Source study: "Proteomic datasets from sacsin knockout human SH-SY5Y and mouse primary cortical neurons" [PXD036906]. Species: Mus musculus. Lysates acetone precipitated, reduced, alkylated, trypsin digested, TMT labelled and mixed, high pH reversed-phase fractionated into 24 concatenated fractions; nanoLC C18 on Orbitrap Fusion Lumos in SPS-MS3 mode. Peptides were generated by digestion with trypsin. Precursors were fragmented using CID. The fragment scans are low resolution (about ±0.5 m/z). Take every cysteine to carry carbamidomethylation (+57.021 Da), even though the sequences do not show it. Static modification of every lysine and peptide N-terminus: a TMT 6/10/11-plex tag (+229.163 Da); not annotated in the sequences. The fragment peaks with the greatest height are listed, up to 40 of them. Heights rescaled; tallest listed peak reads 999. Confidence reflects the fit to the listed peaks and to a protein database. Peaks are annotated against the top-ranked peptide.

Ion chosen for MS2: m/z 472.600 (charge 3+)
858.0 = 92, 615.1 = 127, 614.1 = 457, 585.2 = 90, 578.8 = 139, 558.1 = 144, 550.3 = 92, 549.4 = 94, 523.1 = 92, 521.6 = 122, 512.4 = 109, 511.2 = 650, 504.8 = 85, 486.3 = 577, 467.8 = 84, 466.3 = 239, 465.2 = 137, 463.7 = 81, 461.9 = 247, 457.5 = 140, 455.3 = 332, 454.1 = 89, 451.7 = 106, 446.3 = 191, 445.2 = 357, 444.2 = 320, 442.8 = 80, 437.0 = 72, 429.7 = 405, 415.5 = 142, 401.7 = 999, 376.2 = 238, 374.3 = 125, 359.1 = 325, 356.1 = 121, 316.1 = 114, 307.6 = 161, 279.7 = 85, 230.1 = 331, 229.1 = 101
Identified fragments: 374.3 = y3 +QAR | 445.2 = y4 +A | 558.1 = y5 +L | 279.7 = y5++ | 401.7 = y7++ +PF | 466.3 = y8++ +E | 614.1 = b4 | 429.7 = b6++ +PF | 486.3 = b7++ +L | 521.6 = b8++ +A | 356.1 = b5++ or y3-H2O | 615.1 = b4 isotope
Candidate sequences:
- GTPEPFLAQAR | 99%
Mods: only the fixed ones
Chemical formula: C61[13C]4H103N16[15N]O18
Calculated monoisotopic mass: 1414.7772 Da
Bonds covered: 5 of 10
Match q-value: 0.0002
Protein's organism: Mus musculus
Precursor neutral mass: 1414.778 Da